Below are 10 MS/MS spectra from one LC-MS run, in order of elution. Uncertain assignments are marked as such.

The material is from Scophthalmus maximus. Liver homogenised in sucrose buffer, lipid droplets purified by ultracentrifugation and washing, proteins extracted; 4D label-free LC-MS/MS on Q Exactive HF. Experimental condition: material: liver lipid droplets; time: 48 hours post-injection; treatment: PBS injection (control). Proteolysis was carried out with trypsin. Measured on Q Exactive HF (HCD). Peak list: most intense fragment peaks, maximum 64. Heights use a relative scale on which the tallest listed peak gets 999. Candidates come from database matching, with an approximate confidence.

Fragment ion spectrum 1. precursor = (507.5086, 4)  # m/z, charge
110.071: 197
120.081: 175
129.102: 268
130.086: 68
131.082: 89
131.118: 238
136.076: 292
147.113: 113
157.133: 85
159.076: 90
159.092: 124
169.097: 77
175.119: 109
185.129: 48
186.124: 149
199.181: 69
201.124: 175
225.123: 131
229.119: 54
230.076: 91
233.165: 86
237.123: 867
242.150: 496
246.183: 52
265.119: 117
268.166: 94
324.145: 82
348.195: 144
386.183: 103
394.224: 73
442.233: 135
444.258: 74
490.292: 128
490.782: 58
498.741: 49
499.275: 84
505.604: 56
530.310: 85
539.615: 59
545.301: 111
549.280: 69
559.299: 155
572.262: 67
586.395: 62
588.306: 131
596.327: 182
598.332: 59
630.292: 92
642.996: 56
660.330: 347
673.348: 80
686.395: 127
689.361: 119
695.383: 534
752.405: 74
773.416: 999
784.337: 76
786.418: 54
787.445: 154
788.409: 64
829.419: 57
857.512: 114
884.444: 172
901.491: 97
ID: TYFTHWPDVK[Carbamidomethyl]PGSAHVK
Certainty: possible
Runners-up: TYFTHWPD[Carbamidomethyl]VKPGSAHVK (unlikely)
Precursor neutral mass: 2026.005 Da
Peak annotations, taking the likeliest candidate:
110.071: 197 "H immonium"
120.081: 175 "F immonium"
129.102: 268 "y1-H2O+"
130.086: 68 "y1-NH3+"
131.082: 89 "?"
131.118: 238 "?"
136.076: 292 "Y immonium"
147.113: 113 "y1+"
157.133: 85 "?"
159.076: 90 "?"
159.092: 124 "W immonium"
169.097: 77 "?"
175.119: 109 "?"
185.129: 48 "?"
186.124: 149 "?"
199.181: 69 "?"
201.124: 175 "?"
225.123: 131 "?"
229.119: 54 "?"
230.076: 91 "?"
233.165: 86 "?"
237.123: 867 "a2+"
242.150: 496 "?"
246.183: 52 "y2+"
265.119: 117 "b2+"
268.166: 94 "?"
324.145: 82 "?"
348.195: 144 "y7++"
386.183: 103 "int FTH"
394.224: 73 "?"
442.233: 135 "?"
444.258: 74 "?"
490.292: 128 "y9++"
490.782: 58 "?"
498.741: 49 "?"
499.275: 84 "?"
505.604: 56 "y13+++"
530.310: 85 "?"
539.615: 59 "?"
545.301: 111 "?"
549.280: 69 "int PGSAHV"
559.299: 155 "?"
572.262: 67 "int FTHW"
586.395: 62 "?"
588.306: 131 "y15+++"
596.327: 182 "y11++"
598.332: 59 "y6+"
630.292: 92 "?"
642.996: 56 "?"
660.330: 347 "?"
673.348: 80 "?"
686.395: 127 "?"
689.361: 119 "y12++"
695.383: 534 "y7+"
752.405: 74 "?"
773.416: 999 "?"
784.337: 76 "?"
786.418: 54 "?"
787.445: 154 "?"
788.409: 64 "?"
829.419: 57 "?"
857.512: 114 "?"
884.444: 172 "?"
901.491: 97 "?"

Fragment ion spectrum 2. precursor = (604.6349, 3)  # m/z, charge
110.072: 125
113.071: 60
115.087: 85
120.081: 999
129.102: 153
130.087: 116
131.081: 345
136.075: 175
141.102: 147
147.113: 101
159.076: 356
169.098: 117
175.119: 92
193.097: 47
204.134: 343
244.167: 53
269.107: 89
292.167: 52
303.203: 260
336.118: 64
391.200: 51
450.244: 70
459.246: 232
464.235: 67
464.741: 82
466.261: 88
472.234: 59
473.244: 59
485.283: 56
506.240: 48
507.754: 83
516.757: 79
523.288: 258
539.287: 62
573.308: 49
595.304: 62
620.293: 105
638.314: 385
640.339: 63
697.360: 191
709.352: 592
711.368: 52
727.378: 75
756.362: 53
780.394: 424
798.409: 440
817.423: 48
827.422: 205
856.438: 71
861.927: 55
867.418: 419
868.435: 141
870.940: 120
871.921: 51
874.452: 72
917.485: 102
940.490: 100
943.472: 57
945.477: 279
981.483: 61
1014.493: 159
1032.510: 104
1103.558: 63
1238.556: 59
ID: no confident match
Precursor neutral mass: 1810.883 Da

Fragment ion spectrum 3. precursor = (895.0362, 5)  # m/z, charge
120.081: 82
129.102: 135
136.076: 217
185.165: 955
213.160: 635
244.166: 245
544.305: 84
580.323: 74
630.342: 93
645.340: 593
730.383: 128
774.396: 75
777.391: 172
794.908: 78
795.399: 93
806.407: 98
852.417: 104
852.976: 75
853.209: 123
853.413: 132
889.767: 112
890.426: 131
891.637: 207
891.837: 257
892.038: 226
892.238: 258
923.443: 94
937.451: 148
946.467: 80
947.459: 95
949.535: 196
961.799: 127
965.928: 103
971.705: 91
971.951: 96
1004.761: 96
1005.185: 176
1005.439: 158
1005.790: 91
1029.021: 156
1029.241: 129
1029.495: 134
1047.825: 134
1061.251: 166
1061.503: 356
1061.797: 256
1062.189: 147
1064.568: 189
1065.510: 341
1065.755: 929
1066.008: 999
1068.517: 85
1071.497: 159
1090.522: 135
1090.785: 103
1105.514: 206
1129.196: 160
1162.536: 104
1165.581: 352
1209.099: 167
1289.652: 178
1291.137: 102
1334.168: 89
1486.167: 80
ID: IVFTKPHYTATAEEDTSYSPVNDKEKDDPQN[Deamidated]GTYIGLTPK
Certainty: probable
Modifications: deamidation on N31 | Formula: C198H300N48O70 | Monoisotopic mass: 4470.1391 Da | Error: +1.2 ppm | Precursor neutral mass: 4470.145 Da
Peak annotations:
120.081: 82 "F immonium"
129.102: 135 "y1-H2O+"
136.076: 217 "Y immonium"
185.165: 955 "a2+"
213.160: 635 "b2+"
244.166: 245 "y2+"
544.305: 84 "b9++"
580.323: 74 "?"
630.342: 93 "b11++"
645.340: 593 "y12++"
730.383: 128 "b13++"
774.396: 75 "?"
777.391: 172 "y21+++"
794.908: 78 "b14++"
795.399: 93 "?"
806.407: 98 "y22+++"
852.417: 104 "b15++"
852.976: 75 "?"
853.209: 123 "?"
853.413: 132 "?"
889.767: 112 "y24+++"
890.426: 131 "?"
891.637: 207 "precursor-NH3^5"
891.837: 257 "precursor-NH3^5 13C"
892.038: 226 "precursor-NH3^5 13C2"
892.238: 258 "precursor-NH3^5 13C3"
923.443: 94 "y25+++"
937.451: 148 "b17-H2O++"
946.467: 80 "b17++"
947.459: 95 "?"
949.535: 196 "y9+"
961.799: 127 "y26+++"
965.928: 103 "?"
971.705: 91 "?"
971.951: 96 "?"
1004.761: 96 "?"
1005.185: 176 "?"
1005.439: 158 "?"
1005.790: 91 "?"
1029.021: 156 "?"
1029.241: 129 "?"
1029.495: 134 "?"
1047.825: 134 "y28+++"
1061.251: 166 "?"
1061.503: 356 "b28+++"
1061.797: 256 "?"
1062.189: 147 "?"
1064.568: 189 "y10+"
1065.510: 341 "?"
1065.755: 929 "?"
1066.008: 999 "?"
1068.517: 85 "?"
1071.497: 159 "b19++"
1090.522: 135 "?"
1090.785: 103 "?"
1105.514: 206 "?"
1129.196: 160 "?"
1162.536: 104 "y32+++"
1165.581: 352 "y21++"
1209.099: 167 "y22++"
1289.652: 178 "y12+"
1291.137: 102 "?"
1334.168: 89 "y24++"
1486.167: 80 "?"

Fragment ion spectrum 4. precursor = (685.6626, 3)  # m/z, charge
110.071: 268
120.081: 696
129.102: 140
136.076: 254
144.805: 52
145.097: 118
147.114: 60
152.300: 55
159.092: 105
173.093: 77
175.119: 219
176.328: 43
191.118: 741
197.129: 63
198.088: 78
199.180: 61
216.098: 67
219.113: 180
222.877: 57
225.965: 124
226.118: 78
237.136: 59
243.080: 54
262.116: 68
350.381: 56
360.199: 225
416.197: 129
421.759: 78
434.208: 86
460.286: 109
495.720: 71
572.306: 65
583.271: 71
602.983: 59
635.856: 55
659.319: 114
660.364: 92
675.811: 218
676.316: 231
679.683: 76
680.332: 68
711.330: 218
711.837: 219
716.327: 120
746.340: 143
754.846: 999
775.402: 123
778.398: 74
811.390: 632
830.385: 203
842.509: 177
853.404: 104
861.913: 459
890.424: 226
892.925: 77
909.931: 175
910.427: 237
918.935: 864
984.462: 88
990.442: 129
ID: not identified
Precursor neutral mass: 2053.966 Da

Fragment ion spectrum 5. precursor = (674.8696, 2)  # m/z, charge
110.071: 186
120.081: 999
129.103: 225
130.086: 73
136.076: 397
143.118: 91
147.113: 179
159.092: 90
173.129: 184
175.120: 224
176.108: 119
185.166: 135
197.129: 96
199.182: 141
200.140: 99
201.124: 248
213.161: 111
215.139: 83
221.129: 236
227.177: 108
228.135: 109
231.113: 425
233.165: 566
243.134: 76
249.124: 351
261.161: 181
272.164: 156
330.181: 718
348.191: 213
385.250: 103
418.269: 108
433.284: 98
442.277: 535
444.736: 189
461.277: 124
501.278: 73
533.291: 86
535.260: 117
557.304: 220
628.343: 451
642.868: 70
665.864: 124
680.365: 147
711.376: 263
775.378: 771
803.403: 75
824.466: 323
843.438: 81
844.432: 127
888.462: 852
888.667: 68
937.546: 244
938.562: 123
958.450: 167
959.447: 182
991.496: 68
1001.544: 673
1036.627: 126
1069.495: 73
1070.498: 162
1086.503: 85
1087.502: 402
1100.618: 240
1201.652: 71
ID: FTVLLM[Oxidation]AN[Deamidated]GPLR
Certainty: confident
Modifications: oxidation on M6 and deamidation on N8 | Formula: C61H101N15O17S | Monoisotopic mass: 1347.7221 Da | Error: +1.9 ppm | Precursor neutral mass: 1347.725 Da
Peak annotations:
110.071: 186 "?"
120.081: 999 "F immonium"
129.103: 225 "?"
130.086: 73 "?"
136.076: 397 "?"
143.118: 91 "?"
147.113: 179 "?"
159.092: 90 "?"
173.129: 184 "int TV-CO"
175.120: 224 "y1+"
176.108: 119 "?"
185.166: 135 "int VL-CO"
197.129: 96 "?"
199.182: 141 "int LL-CO"
200.140: 99 "?"
201.124: 248 "int TV"
213.161: 111 "int VL"
215.139: 83 "?"
221.129: 236 "a2+"
227.177: 108 "int LL"
228.135: 109 "?"
231.113: 425 "b2-H2O+"
233.165: 566 "?"
243.134: 76 "?"
249.124: 351 "b2+"
261.161: 181 "?"
272.164: 156 "?"
330.181: 718 "b3-H2O+"
348.191: 213 "b3+"
385.250: 103 "y3+"
418.269: 108 "?"
433.284: 98 "a4+"
442.277: 535 "y4+"
444.736: 189 "y8++"
461.277: 124 "b4+"
501.278: 73 "y9++"
533.291: 86 "?"
535.260: 117 "?"
557.304: 220 "y5+"
628.343: 451 "y6+"
642.868: 70 "precursor-CH4SO++"
665.864: 124 "precursor-H2O++"
680.365: 147 "?"
711.376: 263 "y7-CH4SO+"
775.378: 771 "y7+"
803.403: 75 "?"
824.466: 323 "y8-CH4SO+"
843.438: 81 "?"
844.432: 127 "?"
888.462: 852 "y8+"
888.667: 68 "?"
937.546: 244 "y9-CH4SO+"
938.562: 123 "?"
958.450: 167 "?"
959.447: 182 "?"
991.496: 68 "?"
1001.544: 673 "y9+"
1036.627: 126 "?"
1069.495: 73 "?"
1070.498: 162 "?"
1086.503: 85 "?"
1087.502: 402 "?"
1100.618: 240 "y10+"
1201.652: 71 "y11+"

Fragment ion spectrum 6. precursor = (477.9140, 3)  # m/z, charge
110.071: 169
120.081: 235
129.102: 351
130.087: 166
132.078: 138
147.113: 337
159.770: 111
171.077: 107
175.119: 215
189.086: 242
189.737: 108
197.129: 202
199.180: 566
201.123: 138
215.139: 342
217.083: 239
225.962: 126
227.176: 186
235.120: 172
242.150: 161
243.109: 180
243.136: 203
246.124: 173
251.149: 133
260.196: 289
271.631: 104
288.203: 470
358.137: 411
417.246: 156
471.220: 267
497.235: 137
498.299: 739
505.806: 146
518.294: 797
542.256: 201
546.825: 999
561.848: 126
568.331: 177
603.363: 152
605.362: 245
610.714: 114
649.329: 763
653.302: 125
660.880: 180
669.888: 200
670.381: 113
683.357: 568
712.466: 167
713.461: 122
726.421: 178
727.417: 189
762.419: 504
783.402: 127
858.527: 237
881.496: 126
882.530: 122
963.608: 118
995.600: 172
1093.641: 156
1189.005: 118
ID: [Carbamidomethyl]-GQDLAQLMTEIR
Certainty: likely
Precursor neutral mass: 1430.720 Da
Peak annotations:
110.071: 169 "?"
120.081: 235 "?"
129.102: 351 "?"
130.087: 166 "?"
132.078: 138 "?"
147.113: 337 "?"
159.770: 111 "?"
171.077: 107 "?"
175.119: 215 "y1+"
189.086: 242 "?"
189.737: 108 "?"
197.129: 202 "?"
199.180: 566 "?"
201.123: 138 "?"
215.139: 342 "?"
217.083: 239 "?"
225.962: 126 "?"
227.176: 186 "?"
235.120: 172 "?"
242.150: 161 "?"
243.109: 180 "b2+"
243.136: 203 "?"
246.124: 173 "?"
251.149: 133 "?"
260.196: 289 "?"
271.631: 104 "?"
288.203: 470 "y2+"
358.137: 411 "b3+"
417.246: 156 "y3+"
471.220: 267 "b4+"
497.235: 137 "?"
498.299: 739 "?"
505.806: 146 "?"
518.294: 797 "y4+"
542.256: 201 "b5+"
546.825: 999 "?"
561.848: 126 "?"
568.331: 177 "?"
603.363: 152 "?"
605.362: 245 "?"
610.714: 114 "?"
649.329: 763 "y5+"
653.302: 125 "?"
660.880: 180 "?"
669.888: 200 "?"
670.381: 113 "?"
683.357: 568 "?"
712.466: 167 "?"
713.461: 122 "?"
726.421: 178 "?"
727.417: 189 "?"
762.419: 504 "y6+"
783.402: 127 "b7+"
858.527: 237 "?"
881.496: 126 "?"
882.530: 122 "?"
963.608: 118 "?"
995.600: 172 "?"
1093.641: 156 "?"
1189.005: 118 "?"

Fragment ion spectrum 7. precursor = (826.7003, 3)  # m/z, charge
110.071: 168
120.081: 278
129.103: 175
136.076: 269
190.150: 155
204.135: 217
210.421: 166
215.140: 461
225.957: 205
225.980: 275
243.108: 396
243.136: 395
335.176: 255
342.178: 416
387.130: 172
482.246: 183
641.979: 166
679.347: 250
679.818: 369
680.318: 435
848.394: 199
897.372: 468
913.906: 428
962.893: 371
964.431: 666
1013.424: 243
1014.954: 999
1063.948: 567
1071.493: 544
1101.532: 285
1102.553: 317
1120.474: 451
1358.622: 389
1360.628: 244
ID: NQVYGGNSN[Deamidated]GQPC[Carbamidomethyl]EFPFVFMGK
Certainty: likely
Runners-up: NQVYGGN[Deamidated]SNGQPC[Carbamidomethyl]EFPFVFMGK (unlikely); NQVYGGNSNGQ[Deamidated]PC[Carbamidomethyl]EFPFVFMGK (unlikely)
Precursor neutral mass: 2477.079 Da
Peak annotations, taking the likeliest candidate:
110.071: 168 "?"
120.081: 278 "F immonium"
129.103: 175 "y1-H2O+"
136.076: 269 "Y immonium"
190.150: 155 "?"
204.135: 217 "y2+"
210.421: 166 "?"
215.140: 461 "?"
225.957: 205 "?"
225.980: 275 "?"
243.108: 396 "b2+"
243.136: 395 "?"
335.176: 255 "y3+"
342.178: 416 "b3+"
387.130: 172 "?"
482.246: 183 "y4+"
641.979: 166 "?"
679.347: 250 "?"
679.818: 369 "y11++"
680.318: 435 "y11++ 13C"
848.394: 199 "?"
897.372: 468 "?"
913.906: 428 "?"
962.893: 371 "?"
964.431: 666 "?"
1013.424: 243 "?"
1014.954: 999 "?"
1063.948: 567 "?"
1071.493: 544 "?"
1101.532: 285 "y9+"
1102.553: 317 "?"
1120.474: 451 "b11+"
1358.622: 389 "y11+"
1360.628: 244 "?"

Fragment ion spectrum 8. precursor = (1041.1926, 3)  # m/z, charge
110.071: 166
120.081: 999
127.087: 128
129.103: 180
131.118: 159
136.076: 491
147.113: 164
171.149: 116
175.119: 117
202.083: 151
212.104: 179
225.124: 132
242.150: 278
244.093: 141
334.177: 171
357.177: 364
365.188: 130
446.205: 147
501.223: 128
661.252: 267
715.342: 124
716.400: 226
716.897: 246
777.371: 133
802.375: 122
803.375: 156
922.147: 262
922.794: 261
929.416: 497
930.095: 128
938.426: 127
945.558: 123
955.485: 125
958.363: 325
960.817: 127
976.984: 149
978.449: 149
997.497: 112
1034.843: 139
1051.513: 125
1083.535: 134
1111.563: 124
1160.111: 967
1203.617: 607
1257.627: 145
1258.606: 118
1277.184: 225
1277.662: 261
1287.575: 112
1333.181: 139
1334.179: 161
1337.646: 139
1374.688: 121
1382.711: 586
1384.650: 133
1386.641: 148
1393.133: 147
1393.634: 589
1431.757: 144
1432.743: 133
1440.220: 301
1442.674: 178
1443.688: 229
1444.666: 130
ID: LQDPNFSPGLVVLQVGDRDDSNLYISMK as its M+1 isotope
Certainty: probable
Modifications: none | Formula: C137H218N36O45S | Monoisotopic mass: 3119.5598 Da | Precursor neutral mass: 3120.556 Da (M+1 peak)
Peak annotations:
110.071: 166 "?"
120.081: 999 "F immonium"
127.087: 128 "?"
129.103: 180 "y1-H2O+"
131.118: 159 "?"
136.076: 491 "Y immonium"
147.113: 164 "y1+"
171.149: 116 "?"
175.119: 117 "?"
202.083: 151 "int SN"
212.104: 179 "int PN"
225.124: 132 "b2-NH3+"
242.150: 278 "b2+"
244.093: 141 "int QD"
334.177: 171 "?"
357.177: 364 "b3+"
365.188: 130 "y3+"
446.205: 147 "int PNFS"
501.223: 128 "?"
661.252: 267 "?"
715.342: 124 "b6+"
716.400: 226 "?"
716.897: 246 "?"
777.371: 133 "?"
802.375: 122 "b7+"
803.375: 156 "b7+ 13C"
922.147: 262 "?"
922.794: 261 "?"
929.416: 497 "?"
930.095: 128 "?"
938.426: 127 "b9-H2O+"
945.558: 123 "?"
955.485: 125 "y8+"
958.363: 325 "?"
960.817: 127 "?"
976.984: 149 "y17++"
978.449: 149 "?"
997.497: 112 "?"
1034.843: 139 "precursor-H2O+++"
1051.513: 125 "b10-H2O+"
1083.535: 134 "b20++"
1111.563: 124 "y20++"
1160.111: 967 "y21++"
1203.617: 607 "y22++"
1257.627: 145 "?"
1258.606: 118 "?"
1277.184: 225 "?"
1277.662: 261 "?"
1287.575: 112 "?"
1333.181: 139 "?"
1334.179: 161 "y24++"
1337.646: 139 "?"
1374.688: 121 "?"
1382.711: 586 "y25++"
1384.650: 133 "?"
1386.641: 148 "?"
1393.133: 147 "?"
1393.634: 589 "?"
1431.757: 144 "?"
1432.743: 133 "?"
1440.220: 301 "y26++"
1442.674: 178 "?"
1443.688: 229 "?"
1444.666: 130 "?"

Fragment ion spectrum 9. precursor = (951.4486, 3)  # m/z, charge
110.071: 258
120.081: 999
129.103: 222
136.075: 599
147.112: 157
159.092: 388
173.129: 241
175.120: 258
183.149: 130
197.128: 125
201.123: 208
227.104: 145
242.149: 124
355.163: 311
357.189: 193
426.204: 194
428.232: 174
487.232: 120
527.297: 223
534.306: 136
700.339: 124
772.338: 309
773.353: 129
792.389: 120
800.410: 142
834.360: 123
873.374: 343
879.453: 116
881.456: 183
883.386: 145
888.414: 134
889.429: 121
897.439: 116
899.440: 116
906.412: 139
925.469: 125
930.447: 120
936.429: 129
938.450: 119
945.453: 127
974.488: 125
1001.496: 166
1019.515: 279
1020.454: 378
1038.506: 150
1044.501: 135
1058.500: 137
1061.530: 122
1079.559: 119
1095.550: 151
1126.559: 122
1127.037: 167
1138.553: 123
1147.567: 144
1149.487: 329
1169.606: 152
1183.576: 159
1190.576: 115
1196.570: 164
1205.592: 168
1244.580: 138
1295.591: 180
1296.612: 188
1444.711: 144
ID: GLWAVVN[Deamidated]NAGVSTFGEVEFTSMDTYR as its M+1 isotope
Certainty: possible
Runners-up: GLWAVVNN[Deamidated]AGVSTFGEVEFTSMDTYR as its M+1 isotope (possible)
Precursor neutral mass: 2851.324 Da (M+1 peak)
Peak annotations, taking the likeliest candidate:
110.071: 258 "?"
120.081: 999 "F immonium"
129.103: 222 "?"
136.075: 599 "Y immonium"
147.112: 157 "?"
159.092: 388 "W immonium"
173.129: 241 "?"
175.120: 258 "y1+"
183.149: 130 "?"
197.128: 125 "?"
201.123: 208 "?"
227.104: 145 "?"
242.149: 124 "?"
355.163: 311 "?"
357.189: 193 "b3+"
426.204: 194 "?"
428.232: 174 "b4+"
487.232: 120 "?"
527.297: 223 "b5+"
534.306: 136 "?"
700.339: 124 "?"
772.338: 309 "y6+"
773.353: 129 "?"
792.389: 120 "?"
800.410: 142 "?"
834.360: 123 "?"
873.374: 343 "y7+"
879.453: 116 "?"
881.456: 183 "?"
883.386: 145 "?"
888.414: 134 "?"
889.429: 121 "?"
897.439: 116 "?"
899.440: 116 "?"
906.412: 139 "?"
925.469: 125 "?"
930.447: 120 "?"
936.429: 129 "?"
938.450: 119 "?"
945.453: 127 "precursor-NH3+++"
974.488: 125 "?"
1001.496: 166 "?"
1019.515: 279 "?"
1020.454: 378 "y8+"
1038.506: 150 "?"
1044.501: 135 "?"
1058.500: 137 "?"
1061.530: 122 "?"
1079.559: 119 "?"
1095.550: 151 "?"
1126.559: 122 "?"
1127.037: 167 "?"
1138.553: 123 "?"
1147.567: 144 "?"
1149.487: 329 "y9+"
1169.606: 152 "b12+"
1183.576: 159 "?"
1190.576: 115 "?"
1196.570: 164 "?"
1205.592: 168 "?"
1244.580: 138 "?"
1295.591: 180 "?"
1296.612: 188 "?"
1444.711: 144 "?"

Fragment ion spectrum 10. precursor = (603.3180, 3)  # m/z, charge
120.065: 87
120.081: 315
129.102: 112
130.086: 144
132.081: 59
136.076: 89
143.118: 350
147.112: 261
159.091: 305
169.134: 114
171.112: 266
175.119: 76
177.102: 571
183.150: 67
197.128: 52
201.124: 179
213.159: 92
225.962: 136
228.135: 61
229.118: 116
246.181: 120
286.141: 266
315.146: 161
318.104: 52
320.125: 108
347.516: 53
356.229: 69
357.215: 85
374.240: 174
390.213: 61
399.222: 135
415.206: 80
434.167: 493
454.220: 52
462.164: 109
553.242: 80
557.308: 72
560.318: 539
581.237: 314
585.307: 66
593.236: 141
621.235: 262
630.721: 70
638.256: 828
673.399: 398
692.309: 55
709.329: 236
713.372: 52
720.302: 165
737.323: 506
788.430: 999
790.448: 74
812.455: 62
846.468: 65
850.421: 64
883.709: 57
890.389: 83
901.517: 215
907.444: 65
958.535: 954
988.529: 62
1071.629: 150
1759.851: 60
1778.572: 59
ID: [Carbamidomethyl]-FDNFGVLGLDLWQVK
Certainty: likely
Precursor neutral mass: 1806.932 Da
Peak annotations:
120.065: 87 "?"
120.081: 315 "F immonium"
129.102: 112 "y1-H2O+"
130.086: 144 "y1-NH3+"
132.081: 59 "?"
136.076: 89 "?"
143.118: 350 "int LG-CO"
147.112: 261 "y1+"
159.091: 305 "W immonium"
169.134: 114 "?"
171.112: 266 "int LG"
175.119: 76 "?"
177.102: 571 "a1+"
183.150: 67 "?"
197.128: 52 "?"
201.124: 179 "int LD-CO"
213.159: 92 "int VL"
225.962: 136 "?"
228.135: 61 "int QV"
229.118: 116 "int LD"
246.181: 120 "y2+"
286.141: 266 "int GLD"
315.146: 161 "int WQ"
318.104: 52 "?"
320.125: 108 "b2+"
347.516: 53 "?"
356.229: 69 "y3-H2O+"
357.215: 85 "y3-NH3+"
374.240: 174 "y3+"
390.213: 61 "?"
399.222: 135 "int LGLD"
415.206: 80 "?"
434.167: 493 "b3+"
454.220: 52 "?"
462.164: 109 "?"
553.242: 80 "a4+"
557.308: 72 "?"
560.318: 539 "y4+"
581.237: 314 "b4+"
585.307: 66 "?"
593.236: 141 "?"
621.235: 262 "b5-NH3+"
630.721: 70 "?"
638.256: 828 "b5+"
673.399: 398 "y5+"
692.309: 55 "?"
709.329: 236 "a6+"
713.372: 52 "?"
720.302: 165 "b6-NH3+"
737.323: 506 "b6+"
788.430: 999 "y6+"
790.448: 74 "?"
812.455: 62 "?"
846.468: 65 "?"
850.421: 64 "b7+"
883.709: 57 "?"
890.389: 83 "?"
901.517: 215 "y7+"
907.444: 65 "b8+"
958.535: 954 "y8+"
988.529: 62 "?"
1071.629: 150 "y9+"
1759.851: 60 "?"
1778.572: 59 "?"